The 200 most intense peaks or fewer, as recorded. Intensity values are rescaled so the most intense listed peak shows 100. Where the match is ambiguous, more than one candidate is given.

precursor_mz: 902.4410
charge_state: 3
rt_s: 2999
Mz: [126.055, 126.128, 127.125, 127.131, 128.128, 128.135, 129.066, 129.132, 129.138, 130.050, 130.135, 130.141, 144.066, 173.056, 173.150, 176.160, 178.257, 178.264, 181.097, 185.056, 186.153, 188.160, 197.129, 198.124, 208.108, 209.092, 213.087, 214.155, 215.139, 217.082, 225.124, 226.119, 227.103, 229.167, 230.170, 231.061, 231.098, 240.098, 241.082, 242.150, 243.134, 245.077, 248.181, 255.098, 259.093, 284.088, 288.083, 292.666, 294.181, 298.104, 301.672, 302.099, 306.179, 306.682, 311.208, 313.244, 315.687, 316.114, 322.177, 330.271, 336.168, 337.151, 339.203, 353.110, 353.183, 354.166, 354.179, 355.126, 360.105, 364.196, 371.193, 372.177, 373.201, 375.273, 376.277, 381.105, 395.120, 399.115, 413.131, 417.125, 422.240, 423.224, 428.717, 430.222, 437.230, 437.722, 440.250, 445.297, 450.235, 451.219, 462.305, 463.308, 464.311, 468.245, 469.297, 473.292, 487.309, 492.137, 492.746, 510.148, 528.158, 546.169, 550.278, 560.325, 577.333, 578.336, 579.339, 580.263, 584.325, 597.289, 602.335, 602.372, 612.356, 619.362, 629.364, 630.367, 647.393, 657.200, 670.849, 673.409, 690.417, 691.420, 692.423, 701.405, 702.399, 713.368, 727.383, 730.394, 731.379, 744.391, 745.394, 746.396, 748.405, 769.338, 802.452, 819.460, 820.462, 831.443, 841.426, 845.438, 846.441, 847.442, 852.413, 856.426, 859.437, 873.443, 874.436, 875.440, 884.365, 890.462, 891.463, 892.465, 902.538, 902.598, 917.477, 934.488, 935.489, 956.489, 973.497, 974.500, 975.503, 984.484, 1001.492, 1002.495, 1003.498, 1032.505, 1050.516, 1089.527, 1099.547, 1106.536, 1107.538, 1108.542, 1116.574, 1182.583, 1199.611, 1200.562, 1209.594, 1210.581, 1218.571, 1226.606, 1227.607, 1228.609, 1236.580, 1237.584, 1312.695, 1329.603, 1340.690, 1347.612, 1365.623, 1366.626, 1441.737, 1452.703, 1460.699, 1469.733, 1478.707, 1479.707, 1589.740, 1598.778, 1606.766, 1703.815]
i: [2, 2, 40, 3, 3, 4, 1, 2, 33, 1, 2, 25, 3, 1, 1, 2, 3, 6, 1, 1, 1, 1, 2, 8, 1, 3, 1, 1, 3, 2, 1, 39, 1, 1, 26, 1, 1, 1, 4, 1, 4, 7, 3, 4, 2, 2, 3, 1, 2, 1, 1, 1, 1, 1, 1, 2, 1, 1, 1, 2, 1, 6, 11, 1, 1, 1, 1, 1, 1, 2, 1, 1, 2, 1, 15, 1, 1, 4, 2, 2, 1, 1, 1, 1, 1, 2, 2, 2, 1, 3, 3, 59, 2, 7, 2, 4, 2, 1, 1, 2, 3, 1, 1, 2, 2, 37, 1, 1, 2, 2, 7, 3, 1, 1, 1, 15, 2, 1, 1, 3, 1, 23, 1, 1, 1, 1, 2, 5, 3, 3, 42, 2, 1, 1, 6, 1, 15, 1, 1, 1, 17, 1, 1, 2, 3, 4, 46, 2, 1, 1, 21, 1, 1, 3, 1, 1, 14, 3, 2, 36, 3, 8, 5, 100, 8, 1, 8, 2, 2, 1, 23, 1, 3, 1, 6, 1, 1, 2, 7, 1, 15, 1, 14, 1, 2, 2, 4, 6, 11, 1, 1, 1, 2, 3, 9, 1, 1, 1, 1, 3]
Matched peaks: 1002.50 b6, 463.31 y2, 874.44 b5, 745.39 b4, 127.13 tag reporter, 226.12 int. QP, 578.34 y3, 974.50 a6, 129.14 tag reporter, 230.17 cleaved tag, 130.14 tag reporter, 1107.54 y8, 691.42 y4, 846.44 a5, 630.37 b3, 1227.61 b8, 376.28 y1, 820.46 y5, 935.49 y6, 1236.58 y9, 1365.62 y10, 339.20 int. PQL, 1478.71 y11, 984.48 b6-H2O, 198.12 int. QP-CO, 1003.50 b6 isotope, 1050.52 y7, 602.34 int. EK[+229.1629]D, 245.08 int. DE, 1218.57 y9-H2O, 468.25 y6^2, 1347.61 y10-H2O, 1199.61 a8, 802.45 y5-H2O, 730.39 int. K[+229.1629]DEQ, 128.14 tag reporter, 473.29 int. K[+229.1629]D, 243.13 int. LE, 1340.69 b9, 255.10 b2-H2O, 241.08 int. EE-H2O, 1469.73 b10, 602.37 a3, 215.14 int. LE-CO, 288.08 int. GDD, 128.13 tag reporter, 673.41 y4-H2O, 975.50 a6 isotope, 731.38 int. EK[+229.1629]DE, 127.13 tag reporter, 144.07 b1, 1703.82 y13, 1089.53 y8-H2O, 584.33 int. EK[+229.1629]D-H2O, 1312.70 a9, 1099.55 b7, 284.09 int. EGD-H2O, 417.13 int. EGDD, 487.31 int. EK[+229.1629], 560.33 y3-H2O, 259.09 int. EE, 445.30 y2-H2O, 469.30 int. EK[+229.1629]-H2O, 597.29 int. PQLEE, 856.43 b5-H2O, 364.20 b4-H2O^2, 727.38 b4-H2O, 875.44 b5 isotope, 129.13 tag reporter, 746.40 b4 isotope, 1210.58 b8-NH3, 130.14 tag reporter, 437.72 b5^2, 217.08 int. DE-CO, 464.31 y2 isotope, 126.13 tag reporter, 1460.70 y11-H2O, 373.20 b4^2, 225.12 int. LE-H2O, 492.75 b6-H2O^2, 1228.61 b8 isotope, 214.16 int. QL-CO, 847.44 a5 isotope, 1589.74 y12-NH3, 231.06 int. DD, 1108.54 y8 isotope, 428.72 b5-H2O^2, 242.15 int. QL, 550.28 b7^2, 231.10 int. EE-CO, 371.19 int. QLE, 302.10 int. EGD, 917.48 y6-H2O, 315.69 b3^2, 1598.78 b11, 353.18 int. QLE-H2O, 1366.63 y10 isotope, 692.42 y4 isotope, 372.18 int. LEE, 612.36 b3-H2O, 579.34 y3 isotope, 1032.51 y7-H2O, 298.10 int. EEG-H2O, 1479.71 y11 isotope, 360.11 int. DDE, 306.68 b3-H2O^2, 670.85 b9^2, 1209.59 b8-H2O, 316.11 int. EEG, 852.41 y13^2, 1237.58 y9 isotope, 173.06 int. GD, 1452.70 b10-NH3, 1441.74 a10, 1606.77 y12, 354.17 int. LEE-H2O, 354.18 int. QPQ
Hits:
- [+42.0106]-TEK[+229.1629]DEQPQLEEGDDELDSK[+229.1629] [confident]
Modifications: acetylation on the N-terminus, a TMT 6/10/11-plex tag on K3 and a TMT 6/10/11-plex tag on K19
Formula: C107[13C]8H183N25[15N]2O47
Monoisotopic mass: 2704.2969 Da
Precursor mass error: +1.6 ppm
Intensity explained: 85%
Bond coverage: 17 of 18
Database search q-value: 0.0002
Taxon: Cricetulus griseus

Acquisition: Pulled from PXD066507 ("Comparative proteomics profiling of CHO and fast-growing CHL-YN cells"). The biological material was derived from Cricetulus griseus. Sample details: tmt channels: CHO-K1-IgG cells, CHL-YN-IgG cells, lung tissue (triplicates); fraction: 12. Proteolytic enzyme: trypsin. These are HCD spectra acquired on Orbitrap Fusion Lumos.